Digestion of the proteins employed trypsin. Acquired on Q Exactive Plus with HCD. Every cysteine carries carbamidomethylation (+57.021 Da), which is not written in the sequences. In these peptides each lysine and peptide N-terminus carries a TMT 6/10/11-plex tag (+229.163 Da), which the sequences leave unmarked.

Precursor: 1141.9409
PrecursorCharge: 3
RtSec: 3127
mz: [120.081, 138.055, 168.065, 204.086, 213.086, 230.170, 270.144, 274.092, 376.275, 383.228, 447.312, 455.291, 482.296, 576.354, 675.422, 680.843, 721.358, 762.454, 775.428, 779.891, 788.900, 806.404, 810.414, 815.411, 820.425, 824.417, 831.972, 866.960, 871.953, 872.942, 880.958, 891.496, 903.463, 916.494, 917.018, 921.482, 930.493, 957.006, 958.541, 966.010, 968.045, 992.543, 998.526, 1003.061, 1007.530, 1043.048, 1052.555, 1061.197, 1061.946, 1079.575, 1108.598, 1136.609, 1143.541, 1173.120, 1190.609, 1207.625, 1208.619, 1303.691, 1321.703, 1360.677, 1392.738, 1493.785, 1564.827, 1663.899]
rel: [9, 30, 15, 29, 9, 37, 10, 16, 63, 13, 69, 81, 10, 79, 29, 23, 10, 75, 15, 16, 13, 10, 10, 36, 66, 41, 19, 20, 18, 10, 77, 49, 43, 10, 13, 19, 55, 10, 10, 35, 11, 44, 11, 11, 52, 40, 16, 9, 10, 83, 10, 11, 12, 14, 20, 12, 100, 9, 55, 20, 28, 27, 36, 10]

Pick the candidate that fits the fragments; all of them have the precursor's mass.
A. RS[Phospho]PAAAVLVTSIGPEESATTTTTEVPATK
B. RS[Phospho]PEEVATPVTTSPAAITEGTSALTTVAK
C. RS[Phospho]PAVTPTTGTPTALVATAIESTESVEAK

(C)
Matched b and y ions per candidate: 2 for A, 3 for B and 24 for C.

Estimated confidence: confident
Fragment matches: intact tag at 230.170, int(PTA) at 270.144, y1 at 376.275, int(PTAL) at 383.228, y2 at 447.312, b2-98 at 455.291, int(PTALV) at 482.296, y3 at 576.354, y4 at 675.422, b11-18^2 at 680.843, b4 at 721.358, y5 at 762.454, b14-98^2 at 775.428, b13-18^2 at 779.891, b13^2 at 788.900, b14-18^2 at 815.411, b5 at 820.425, b14^2 at 824.417, b15-98^2 at 831.972, b15-18^2 at 871.953, b15^2 at 880.958, y6 at 891.496, b6-18 at 903.463, b17-98^2 at 917.018, b6 at 921.482, b16^2 at 930.493, b17-18^2 at 957.006, b17^2 at 966.010, y7 at 992.543, b19-98^2 at 1003.061, b18-18^2 at 1007.530, b19-18^2 at 1043.048, y8 at 1079.575, b20^2 at 1108.598, b21^2 at 1173.120, y9-18 at 1190.609, b22-18^2 at 1207.625, y9 at 1208.619, y10-18 at 1303.691, y10 at 1321.703, b11-18 at 1360.677, y11 at 1392.738, y12 at 1493.785, y13 at 1564.827, y14 at 1663.899